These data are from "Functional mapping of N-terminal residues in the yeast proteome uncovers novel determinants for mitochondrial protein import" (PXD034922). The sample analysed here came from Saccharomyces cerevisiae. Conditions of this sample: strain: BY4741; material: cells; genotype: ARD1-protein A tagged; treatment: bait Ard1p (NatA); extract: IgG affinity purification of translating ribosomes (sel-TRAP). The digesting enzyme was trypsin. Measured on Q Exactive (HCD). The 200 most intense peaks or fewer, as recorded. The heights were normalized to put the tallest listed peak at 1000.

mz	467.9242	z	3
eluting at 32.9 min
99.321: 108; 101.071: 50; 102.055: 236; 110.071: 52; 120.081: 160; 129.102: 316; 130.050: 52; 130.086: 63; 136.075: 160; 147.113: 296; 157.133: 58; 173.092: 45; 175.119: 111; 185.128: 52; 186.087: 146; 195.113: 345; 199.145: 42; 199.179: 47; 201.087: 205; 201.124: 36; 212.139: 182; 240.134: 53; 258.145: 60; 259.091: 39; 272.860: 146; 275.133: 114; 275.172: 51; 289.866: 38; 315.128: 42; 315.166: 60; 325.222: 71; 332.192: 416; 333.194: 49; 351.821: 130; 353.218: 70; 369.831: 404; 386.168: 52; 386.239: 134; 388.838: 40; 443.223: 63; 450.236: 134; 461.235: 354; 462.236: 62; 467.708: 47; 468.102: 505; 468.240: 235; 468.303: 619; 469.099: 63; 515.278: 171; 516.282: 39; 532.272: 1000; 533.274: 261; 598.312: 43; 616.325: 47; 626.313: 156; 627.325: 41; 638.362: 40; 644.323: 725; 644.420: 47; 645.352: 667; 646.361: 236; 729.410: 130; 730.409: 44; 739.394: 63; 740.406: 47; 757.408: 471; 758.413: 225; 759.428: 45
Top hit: KGSLEEIIAEGQK
Confidence: 0.99
Calculated monoisotopic mass: 1400.7511 Da | Mass error: -0.2 ppm | Share of listed intensity explained: 63% | Bonds covered: 9 of 12 | Source protein: Large ribosomal subunit protein P2B (RPP2B, P02400) | Protein's organism: Saccharomyces cerevisiae
Assigned peaks:
| m/z | ion |
|---|---|
| 147.113 | y1 |
| 275.172 | y2 |
| 332.192 | y3 |
| 461.235 | y4 |
| 532.272 | y5 |
| 645.352 | y6 |
| 386.239 | b4 |
| 515.278 | b5 |
| 258.145 | b5++ |
| 644.323 | b6 |
| 757.408 | b7 |
| 129.102 | y1-H2O |
| 130.086 | y1-NH3 |
| 315.166 | y3-NH3 |
| 443.223 | y4-H2O |
| 626.313 | b6-H2O |
| 739.394 | b7-H2O |
| 616.325 | a6 |
| 729.410 | a7 |
| 157.133 | internal IA-CO |
| 173.092 | internal AE-CO |
| 185.128 | internal IA |
| 186.087 | internal GQ |
| 201.087 | internal AE |
| 201.124 | internal SL |
| 259.091 | internal EE |
| 315.128 | internal EGQ |
| 386.168 | internal AEGQ |
| 101.071 | Q immonium |
| 102.055 | E immonium |
| 333.194 | y3 isotope |
| 462.236 | y4 isotope |
| 516.282 | b5 isotope |
| 533.274 | y5 isotope |
| 646.361 | y6 isotope |
| 730.409 | a7 isotope |
| 758.413 | b7 isotope |